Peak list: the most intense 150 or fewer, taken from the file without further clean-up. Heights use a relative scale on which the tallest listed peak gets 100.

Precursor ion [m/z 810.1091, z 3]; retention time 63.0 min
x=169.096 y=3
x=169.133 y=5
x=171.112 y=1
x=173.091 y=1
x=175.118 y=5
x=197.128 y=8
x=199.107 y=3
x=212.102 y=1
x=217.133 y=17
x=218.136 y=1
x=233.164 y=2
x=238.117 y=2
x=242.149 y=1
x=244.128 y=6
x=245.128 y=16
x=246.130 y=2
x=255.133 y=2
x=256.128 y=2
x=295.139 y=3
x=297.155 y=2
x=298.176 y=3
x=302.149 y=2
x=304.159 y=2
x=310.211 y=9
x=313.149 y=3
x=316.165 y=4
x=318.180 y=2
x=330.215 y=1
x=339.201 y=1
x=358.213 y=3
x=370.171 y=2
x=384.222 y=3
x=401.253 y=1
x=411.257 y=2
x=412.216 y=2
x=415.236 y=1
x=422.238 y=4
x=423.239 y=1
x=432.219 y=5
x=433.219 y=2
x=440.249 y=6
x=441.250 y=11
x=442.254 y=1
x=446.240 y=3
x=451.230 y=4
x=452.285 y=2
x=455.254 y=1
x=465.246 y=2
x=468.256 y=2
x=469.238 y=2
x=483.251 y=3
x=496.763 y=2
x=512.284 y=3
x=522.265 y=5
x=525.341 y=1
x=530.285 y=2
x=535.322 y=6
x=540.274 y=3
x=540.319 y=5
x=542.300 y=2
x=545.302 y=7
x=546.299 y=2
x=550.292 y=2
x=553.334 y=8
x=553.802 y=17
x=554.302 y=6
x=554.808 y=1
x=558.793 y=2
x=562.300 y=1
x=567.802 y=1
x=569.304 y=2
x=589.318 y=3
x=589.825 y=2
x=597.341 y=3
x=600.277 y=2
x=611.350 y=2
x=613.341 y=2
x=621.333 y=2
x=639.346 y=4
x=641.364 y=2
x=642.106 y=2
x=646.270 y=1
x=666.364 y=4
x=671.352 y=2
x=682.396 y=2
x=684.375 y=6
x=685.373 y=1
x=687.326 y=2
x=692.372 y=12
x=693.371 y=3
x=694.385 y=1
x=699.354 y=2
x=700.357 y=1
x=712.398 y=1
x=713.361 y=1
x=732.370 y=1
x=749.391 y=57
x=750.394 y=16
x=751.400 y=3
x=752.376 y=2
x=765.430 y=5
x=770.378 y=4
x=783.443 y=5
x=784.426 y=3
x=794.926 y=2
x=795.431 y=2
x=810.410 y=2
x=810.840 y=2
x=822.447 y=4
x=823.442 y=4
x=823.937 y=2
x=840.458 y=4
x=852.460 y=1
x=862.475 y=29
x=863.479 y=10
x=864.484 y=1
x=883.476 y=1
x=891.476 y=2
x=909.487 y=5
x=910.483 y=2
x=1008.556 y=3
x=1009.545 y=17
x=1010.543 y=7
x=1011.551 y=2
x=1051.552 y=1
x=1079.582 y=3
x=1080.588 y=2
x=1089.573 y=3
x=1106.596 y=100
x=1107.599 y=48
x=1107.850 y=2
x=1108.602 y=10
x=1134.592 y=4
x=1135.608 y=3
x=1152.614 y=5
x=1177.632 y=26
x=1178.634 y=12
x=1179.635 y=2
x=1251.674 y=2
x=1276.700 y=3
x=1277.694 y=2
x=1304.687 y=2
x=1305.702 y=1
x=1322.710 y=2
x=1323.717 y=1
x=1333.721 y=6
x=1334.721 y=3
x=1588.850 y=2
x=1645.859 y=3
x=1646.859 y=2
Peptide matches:
* AATPVIMVGPGTGVAPFIGFIQER (confidence 99%)
Modified residues: none; Chemical formula: C112H178N28O30S; Calculated monoisotopic mass: 2427.2984 Da; Intensity explained: 84%; Cleavages seen: 18 of 23; Precursor neutral mass: 2427.305 Da; Order not fixed by the main ion series: A1-T3, P4-V5, P10-T12
What each peak is:
ion	m/z
y1	175.118
y2	304.159
y3	432.219
y4	545.302
y5	692.372
y6	749.391
y7	862.475
y8	1009.545
y9	1106.596
y9 2+	553.802
y10	1177.632
y10 2+	589.318
y11	1276.700
y12	1333.721
y15	1588.850
y15 2+	794.926
y16	1645.859
y16 2+	823.442
b3	244.128
b5	440.249
b6	553.334
b7	684.375
b8	783.443
b9	840.458
b13	1152.614
b14	1251.674
b15	1322.710
y6-NH3	732.370
y8-NH3 2+	496.763
y9-NH3	1089.573
b5-H2O	422.238
b6-H2O	535.322
b7-H2O	666.364
b8-H2O	765.430
b9-H2O	822.447
b13-H2O	1134.592
a6	525.341
internal-AP	169.096
internal-PV-CO	169.133
internal-VA	171.112
internal-AT	173.091
internal-PV	197.128
internal-TP	199.107
internal-GPG	212.102
internal-PF-CO	217.133
internal-PGT-H2O	238.117
internal-IQ	242.149
internal-PF	245.128
internal-PGT	256.128
internal-TPV	298.176
internal-PVI	310.211
internal-GPGT	313.149
internal-APF	316.165
internal-FIG	318.180
internal-PFI	358.213
internal-TPVI	411.257
internal-PGTGV	412.216
internal-VAPF	415.236
internal-PVIM	441.250
internal-GFIQ	446.240
internal-FIGF	465.246
internal-PGTGVA	483.251
internal-PVIMV	540.319
internal-PFIGF	562.300
internal-PVIMVG	597.341
internal-PF-CO iso1	218.136
internal-PF iso1	246.130
b5-H2O iso1	423.239
y3 iso1	433.219
internal-PVIM iso1	442.254
y9 2+ iso1	554.302
y9 2+ iso2	554.808
y10 2+ iso1	589.825
b7 iso1	685.373
y5 iso1	693.371
y6 iso1	750.394
y6 iso2	751.400
y15 2+ iso1	795.431
y16 2+ iso1	823.937
y7 iso1	863.479
y7 iso2	864.484
y8 iso1	1010.543
y8 iso2	1011.551
y9 iso1	1107.599
y9 iso2	1108.602
y10 iso1	1178.634
y10 iso2	1179.635
y11 iso1	1277.694
b15 iso1	1323.717
y12 iso1	1334.721
y16 iso1	1646.859

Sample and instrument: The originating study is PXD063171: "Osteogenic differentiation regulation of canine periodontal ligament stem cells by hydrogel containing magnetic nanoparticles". The sample originates from Canis lupus lupus. Recorded for this sample: material: periodontal ligament stem cells. Digest: trypsin. Note that the instrument was Q Exactive.